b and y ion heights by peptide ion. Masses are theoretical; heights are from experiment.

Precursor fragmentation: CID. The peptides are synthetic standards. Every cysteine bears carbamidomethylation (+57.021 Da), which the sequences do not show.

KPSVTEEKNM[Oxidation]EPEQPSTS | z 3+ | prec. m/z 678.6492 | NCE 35
207.098|0.84 <y2+>
226.155|0.17 <b2+>
294.130|0.21 <y3+>
313.187|0.05 <b3+>
386.198|0.05 <b7++>
391.182|16.94 <y4+>
412.255|0.17 <b4+>
450.245|0.66 <b8++>
507.267|0.25 <b9++>
513.303|0.10 <b5+>
519.241|1.81 <y5+>
632.280|8.73 <y11++>
642.346|0.43 <b6+>
645.306|11.67 <b11++>
648.284|0.28 <y6+>
693.832|0.43 <b12++>
696.801|0.25 <y12++>
745.336|6.41 <y7+>
758.353|7.66 <b13++>
761.322|0.04 <y13++>
771.388|0.65 <b7+>
811.846|0.15 <y14++>
822.383|100.00 <b14++>
861.380|0.04 <y15++>
870.909|1.76 <b15++>
874.379|0.54 <y8+>
899.483|0.34 <b8+>
904.896|0.12 <y16++>
914.425|18.55 <b16++>
953.423|0.19 <y17++>
964.949|12.34 <b17++>
1013.526|0.02 <b9+>
1021.414|0.09 <y9+>
1135.457|0.38 <y10+>
1160.562|0.01 <b10+>
1263.552|0.01 <y11+>
1289.604|0.03 <b11+>
1515.700|0.04 <b13+>

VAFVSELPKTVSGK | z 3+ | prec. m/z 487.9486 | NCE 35
146.087|0.01 <y3++>
147.113|0.01 <y1+>
171.113|4.98 <b2+>
204.134|0.02 <y2+>
246.145|0.03 <y5++>
291.166|0.09 <y3+>
318.181|1.55 <b3+>
358.719|0.17 <y7++>
390.235|0.16 <y4+>
415.261|0.69 <y8++>
417.250|1.01 <b4+>
479.782|0.73 <y9++>
491.282|0.02 <y5+>
504.282|0.06 <b5+>
523.298|5.27 <y10++>
572.832|6.91 <y11++>
619.377|0.18 <y6+>
629.856|0.09 <b12++>
633.324|0.12 <b6+>
646.366|100.00 <y12++>
658.366|0.03 <b13++>
681.885|13.61 <y13++>
716.430|0.35 <y7+>
746.408|0.06 <b7+>
829.514|0.05 <y8+>
843.461|0.01 <b8+>
958.557|0.02 <y9+>
1045.589|0.05 <y10+>
1072.604|0.01 <b10+>

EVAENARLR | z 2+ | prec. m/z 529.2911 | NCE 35
175.119|23.58 <y1+>
229.118|5.17 <b2+>
258.174|3.70 <y4++>
288.203|15.59 <y2+>
300.155|4.28 <b3+>
315.196|36.45 <y5++>
379.717|7.51 <y6++>
415.236|30.49 <y7++>
429.198|6.76 <b4+>
442.235|9.39 <b8++>
444.304|10.82 <y3+>
464.770|100.00 <y8++>
515.341|27.15 <y4+>
614.278|5.83 <b6+>
629.384|18.18 <y5+>
758.427|7.50 <y6+>
770.379|18.26 <b7+>
829.464|11.75 <y7+>
883.463|26.20 <b8+>
928.532|11.77 <y8+>

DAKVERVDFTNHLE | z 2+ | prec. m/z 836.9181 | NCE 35
261.145|1.01 <y2+>
315.166|0.36 <b3+>
398.203|4.34 <y3+>
414.235|1.69 <b4+>
438.198|0.37 <y7++>
457.241|0.21 <b8++>
512.246|2.92 <y4+>
543.277|1.74 <b5+>
565.783|0.44 <y9++>
581.299|0.41 <b10++>
613.294|9.19 <y5+>
630.304|0.86 <y10++>
638.320|1.14 <b11++>
679.839|1.52 <y11++>
699.378|3.40 <b6+>
706.849|63.92 <b12++>
743.886|5.62 <y12++>
760.362|18.41 <y6+>
763.392|100.00 <b13++>
779.405|36.65 <y13++>
798.447|7.99 <b7+>
875.389|4.09 <y7+>
913.474|27.88 <b8+>
974.458|2.07 <y8+>
1060.542|8.34 <b9+>
1130.559|4.28 <y9+>
1161.590|4.13 <b10+>
1259.601|4.67 <y10+>
1275.633|13.24 <b11+>
1358.670|2.60 <y11+>
1412.692|1.93 <b12+>
1486.765|0.06 <y12+>
1525.776|0.03 <b13+>

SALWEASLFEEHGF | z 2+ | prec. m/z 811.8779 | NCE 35
272.160|5.53 <b3+>
360.167|8.90 <y3+>
458.240|17.60 <b4+>
483.222|1.39 <y8++>
489.209|12.29 <y4+>
583.262|2.89 <y10++>
587.282|21.59 <b5+>
618.252|63.77 <y5+>
658.320|24.88 <b6+>
676.301|37.87 <y11++>
700.828|10.80 <b12++>
729.338|42.33 <b13++>
732.843|35.96 <y12++>
745.352|14.59 <b7+>
765.320|100.00 <y6+>
768.362|6.95 <y13++>
858.436|20.32 <b8+>
878.404|29.66 <y7+>
965.436|68.65 <y8+>
1005.504|34.28 <b9+>
1036.473|68.21 <y9+>
1134.547|14.54 <b10+>
1165.516|61.38 <y10+>
1263.589|6.00 <b11+>
1351.595|20.54 <y11+>
1400.648|1.14 <b12+>
1457.670|0.71 <b13+>
1464.679|1.52 <y12+>

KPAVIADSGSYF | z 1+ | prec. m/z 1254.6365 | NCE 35
396.261|1.68 <b4+>
473.203|0.39 <y4+>
509.345|10.14 <b5+>
560.235|0.93 <y5+>
580.382|10.78 <b6+>
675.262|1.72 <y6+>
695.409|38.79 <b7+>
746.299|4.48 <y7+>
782.441|10.71 <b8+>
839.462|12.61 <b9+>
859.383|3.92 <y8+>
926.494|33.42 <b10+>
958.452|3.55 <y9+>
1029.489|8.71 <y10+>
1089.557|100.00 <b11+>
1126.542|6.02 <y11+>

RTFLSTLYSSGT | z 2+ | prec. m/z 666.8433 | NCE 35
258.156|1.53 <b2+>
264.119|5.07 <y3+>
351.151|21.09 <y4+>
405.224|5.21 <b3+>
410.240|2.63 <b7++>
491.771|15.59 <b8++>
514.214|56.30 <y5+>
518.309|32.10 <b4+>
535.287|19.18 <b9++>
578.803|44.02 <b10++>
605.341|23.25 <b5+>
607.314|31.35 <b11++>
627.298|16.00 <y6+>
706.388|18.91 <b6+>
728.346|12.05 <y7+>
815.378|17.81 <y8+>
819.472|100.00 <b7+>
928.462|4.05 <y9+>
982.536|97.85 <b8+>
1069.568|42.16 <b9+>
1075.531|1.81 <y10+>
1156.600|40.28 <b10+>
1176.578|0.16 <y11+>
1213.621|4.48 <b11+>

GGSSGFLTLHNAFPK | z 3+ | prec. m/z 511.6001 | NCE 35
147.113|0.19 <y1+>
196.121|1.23 <y3++>
202.082|2.04 <b3+>
244.166|2.37 <y2+>
289.114|2.76 <b4+>
346.136|2.17 <b5+>
357.190|3.44 <y6++>
391.234|0.73 <y3+>
413.732|3.51 <y7++>
464.256|17.90 <y8++>
479.243|1.08 <b10++>
520.798|15.36 <y9++>
576.314|3.01 <y5+>
594.332|48.56 <y10++>
606.288|1.70 <b7+>
622.843|100.00 <y11++>
645.317|0.75 <b13++>
666.359|51.90 <y12++>
693.844|0.31 <b14++>
707.336|0.34 <b8+>
709.875|30.42 <y13++>
713.373|2.58 <y6+>
738.386|0.26 <y14++>
820.420|0.27 <b9+>
826.457|0.42 <y7+>
927.505|0.28 <y8+>

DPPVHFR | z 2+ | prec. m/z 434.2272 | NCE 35
175.119|0.20 <y1+>
213.087|0.77 <b2+>
279.661|0.03 <y4++>
310.140|0.23 <b3+>
322.187|0.37 <y2+>
328.187|2.90 <y5++>
347.171|0.02 <b6++>
376.714|100.00 <y6++>
409.208|0.27 <b4+>
459.246|0.66 <y3+>
546.267|0.16 <b5+>
558.315|0.36 <y4+>
655.367|3.88 <y5+>
693.336|0.19 <b6+>

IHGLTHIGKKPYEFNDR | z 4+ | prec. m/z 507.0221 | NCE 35
175.119|3.25 <y1+>
211.132|0.68 <b4++>
220.459|0.25 <b6+++>
251.150|14.53 <b2+>
258.154|0.79 <b7+++>
276.132|1.55 <y4++>
277.161|0.89 <b8+++>
290.146|1.11 <y2+>
308.172|2.28 <b3+>
330.185|5.83 <b6++>
340.654|0.47 <y5++>
356.842|0.44 <y8+++>
386.727|4.51 <b7++>
394.908|0.80 <b11+++>
399.540|1.08 <y9+++>
404.189|3.38 <y3+>
415.238|2.34 <b8++>
418.547|1.86 <y10+++>
421.256|2.13 <b4+>
422.185|4.53 <y6++>
449.263|4.17 <b12+++>
456.242|13.55 <y11+++>
470.712|5.09 <y7++>
479.285|100.00 <b9++>
492.277|12.48 <b13+++>
501.928|2.58 <y12+++>
522.303|2.71 <b5+>
534.759|3.69 <y8++>
535.611|5.20 <y13+++>
541.300|3.50 <b14+++>
543.333|2.66 <b10++>
551.257|6.12 <y4+>
573.306|3.08 <y14+++>
598.807|3.18 <y9++>
617.656|12.02 <b16+++>
627.317|35.40 <y10++>
637.999|23.36 <y16+++>
659.362|8.95 <b6+>
673.391|1.13 <b12++>
680.300|4.84 <y5+>
683.859|23.36 <y11++>
752.389|1.64 <y12++>
772.446|0.52 <b7+>
811.446|0.59 <b14++>
829.468|1.05 <b8+>
843.363|1.16 <y6+>
859.455|0.69 <y14++>
868.468|0.81 <b15++>
925.981|0.04 <b16++>
940.416|3.91 <y7+>
957.563|0.17 <b9+>
1068.511|0.35 <y8+>
1085.658|0.10 <b10+>
1182.711|0.11 <b11+>

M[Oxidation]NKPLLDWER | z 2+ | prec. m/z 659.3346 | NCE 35
262.086|6.59 <b2+>
300.662|0.10 <b5++>
304.162|0.76 <y2+>
357.204|0.47 <b6++>
359.680|0.04 <y5++>
390.181|5.64 <b3+>
416.222|0.16 <y6++>
464.748|6.66 <y7++>
487.233|0.50 <b4+>
490.241|26.49 <y3+>
507.758|0.32 <b8++>
528.795|9.98 <y8++>
572.279|0.55 <b9++>
585.817|1.55 <y9++>
600.317|1.72 <b5+>
605.268|9.87 <y4+>
713.401|2.94 <b6+>
718.352|5.20 <y5+>
828.428|16.33 <b7+>
831.436|2.77 <y6+>
928.489|100.00 <y7+>
1014.508|0.62 <b8+>
1056.584|6.13 <y8+>
1143.550|2.89 <b9+>
1170.627|0.80 <y9+>

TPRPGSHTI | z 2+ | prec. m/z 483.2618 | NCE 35
199.108|0.28 <b2+>
226.634|0.02 <b4++>
233.150|10.08 <y2+>
255.145|0.05 <b5++>
355.209|5.61 <b3+>
367.191|19.12 <b7++>
370.208|2.40 <y3+>
384.212|2.94 <y7++>
417.714|100.00 <b8++>
432.738|3.38 <y8++>
452.262|49.34 <b4+>
509.283|0.74 <b5+>
514.262|0.13 <y5+>
596.315|4.19 <b6+>
611.315|5.90 <y6+>
733.374|19.98 <b7+>
767.416|0.99 <y7+>
834.422|0.51 <b8+>
864.469|0.14 <y8+>

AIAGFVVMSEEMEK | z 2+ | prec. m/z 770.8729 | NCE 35
256.166|1.89 <b3+>
276.155|6.65 <y2+>
313.187|2.87 <b4+>
407.196|12.30 <y3+>
442.180|0.44 <y7++>
460.255|16.22 <b5+>
536.238|17.61 <y4+>
541.249|1.89 <y9++>
559.324|36.35 <b6+>
614.783|2.44 <y10++>
643.294|2.44 <y11++>
658.392|36.11 <b7+>
665.281|29.32 <y5+>
678.812|30.32 <y12++>
735.354|7.72 <y13++>
752.313|76.81 <y6+>
789.433|25.22 <b8+>
876.465|16.61 <b9+>
883.354|73.54 <y7+>
982.422|100.00 <y8+>
1005.507|9.75 <b10+>
1081.490|65.97 <y9+>
1134.550|14.29 <b11+>
1228.559|8.56 <y10+>
1265.590|7.78 <b12+>
1285.580|15.80 <y11+>
1356.617|16.41 <y12+>
1394.633|11.30 <b13+>